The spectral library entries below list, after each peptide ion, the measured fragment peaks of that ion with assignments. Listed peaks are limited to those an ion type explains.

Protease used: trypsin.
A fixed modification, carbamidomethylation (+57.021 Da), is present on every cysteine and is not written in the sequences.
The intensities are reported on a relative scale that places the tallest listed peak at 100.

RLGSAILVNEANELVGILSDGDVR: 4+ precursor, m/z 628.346
```text
274.194=100 y2
339.166=12 internal-NEL-18
343.161=17 internal-VNE
357.175=20 internal-NEL
446.242=43 y4
485.289=29 b5
570.369=47 a6
598.354=51 b6
648.286=52 y6
683.451=35 a7
711.451=55 b7
761.386=43 y7
782.516=20 a8
810.515=51 b8
924.542=24 b9
931.490=27 y9
1030.540=16 y10
1124.611=13 b11
```
Chance of being right: 0.99